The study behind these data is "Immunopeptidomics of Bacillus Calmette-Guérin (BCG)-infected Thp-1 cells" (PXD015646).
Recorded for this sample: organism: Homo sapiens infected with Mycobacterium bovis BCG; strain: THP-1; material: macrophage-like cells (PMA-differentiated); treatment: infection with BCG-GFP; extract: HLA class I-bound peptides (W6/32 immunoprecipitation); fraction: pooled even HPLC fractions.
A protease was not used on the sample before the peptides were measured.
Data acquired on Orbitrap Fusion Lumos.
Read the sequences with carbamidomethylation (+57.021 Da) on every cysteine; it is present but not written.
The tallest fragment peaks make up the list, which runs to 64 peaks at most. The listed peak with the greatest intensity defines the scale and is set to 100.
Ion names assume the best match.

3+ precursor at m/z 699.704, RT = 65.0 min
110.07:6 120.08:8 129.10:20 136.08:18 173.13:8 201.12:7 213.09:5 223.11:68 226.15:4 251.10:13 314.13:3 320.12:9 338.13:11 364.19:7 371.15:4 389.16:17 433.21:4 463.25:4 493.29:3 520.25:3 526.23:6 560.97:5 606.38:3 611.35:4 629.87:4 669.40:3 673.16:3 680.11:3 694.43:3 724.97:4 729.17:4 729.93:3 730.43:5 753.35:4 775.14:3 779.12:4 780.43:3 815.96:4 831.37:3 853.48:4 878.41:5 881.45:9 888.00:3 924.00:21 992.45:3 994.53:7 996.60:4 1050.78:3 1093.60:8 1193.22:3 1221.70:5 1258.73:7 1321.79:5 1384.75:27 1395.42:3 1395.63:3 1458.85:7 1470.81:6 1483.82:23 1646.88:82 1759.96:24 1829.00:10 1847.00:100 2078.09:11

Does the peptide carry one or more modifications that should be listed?
None.

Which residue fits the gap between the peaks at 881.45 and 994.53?
The two peaks differ by 113.08; this matches leucine or isoleucine (L/I), residue mass 113.08.

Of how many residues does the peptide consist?
The peptide is 18 residues long.

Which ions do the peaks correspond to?
y16 1847.00; y14 1646.88; a2 223.11; y12 1384.75; y15 1759.96; y13 1483.82; y16++ 924.00; immonium Y 136.08; y4 389.16; b2 251.10; b3 338.13; y16-H2O 1829.00; y8 881.45; b3-H2O 320.12; internal-SI-CO 173.13; y10 1093.60; y9 994.53; internal-SI 201.12; internal-YSI 364.19; y5 526.23; immonium H 110.07; y11 1221.70; internal-PD 213.09; internal-SIYV 463.25; y11++ 611.35; b4-H2O 433.21; y7 753.35; y4-H2O 371.15; internal-KQVH 493.29; internal-PDT 314.13

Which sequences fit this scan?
{"SYSIYVYKVLKQVHPDTG": "high, 99%"}

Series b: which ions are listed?
b2 and b3.